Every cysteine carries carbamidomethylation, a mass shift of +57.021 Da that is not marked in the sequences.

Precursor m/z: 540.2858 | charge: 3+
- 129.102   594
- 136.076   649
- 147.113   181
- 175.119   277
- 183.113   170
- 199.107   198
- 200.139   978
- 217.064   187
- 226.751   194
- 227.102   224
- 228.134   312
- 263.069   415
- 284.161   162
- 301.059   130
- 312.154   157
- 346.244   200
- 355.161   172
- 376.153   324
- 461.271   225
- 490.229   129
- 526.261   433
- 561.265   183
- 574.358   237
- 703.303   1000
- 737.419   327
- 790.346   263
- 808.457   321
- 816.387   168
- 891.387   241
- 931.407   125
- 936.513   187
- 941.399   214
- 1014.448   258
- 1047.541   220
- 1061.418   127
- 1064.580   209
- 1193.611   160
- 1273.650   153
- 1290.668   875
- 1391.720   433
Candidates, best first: {"NLTPEQQAYLDAKK": "99%"}
Modifications: none; Formula: C71H115N19O24; Calculated monoisotopic mass: 1617.8362 Da; Error: -0.4 ppm; Share of listed intensity explained: 58%; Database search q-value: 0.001; Measured neutral mass: 1617.836 Da; Specificity: one end was not made by the enzyme; Order not fixed by the main ion series: N1-L2, A12-K13
Fragment matches: 129.102 y1-H2O; 136.076 Y immonium; 147.113 y1; 199.107 internal TP; 200.139 a2; 227.102 internal PE; 228.134 b2; 312.154 b3-NH3; 346.244 y3; 355.161 internal PEQ; 461.271 y4; 574.358 y5; 737.419 y6; 808.457 y7; 936.513 y8; 1047.541 y9-NH3; 1064.580 y9; 1193.611 y10; 1273.650 y11-NH3; 1290.668 y11; 1391.720 y12

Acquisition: Venoms from five sympatric pit viper species (Bothrocophias hyoprora, Bothrops taeniatus, Bothrops bilineatus smaragdinus, Bothrops brazili, Bothrops atrox) collected in the wild in the Amazon rainforest were compared. The aim was to see whether venom composition relates to arboreal versus terrestrial habitat or to species dispersal. Venom gland transcriptomes served as the database for shotgun proteomics of venoms pooled per species, each injected three times. Pooled venom per species (30 µg) reduced, alkylated, FASP trypsin digestion, StageTip C18 desalting; 100 ng injected in triplicate on PepMap Neo C18 nanoLC, Orbitrap Exploris 480, positive DDA top-20 HCD. Sample details: material: venom (pooled per species); extract: in-solution tryptic digest (FASP); setting: wild-caught, Amazon rainforest. The proteins underwent trypsin digestion. Run on Orbitrap Exploris 480.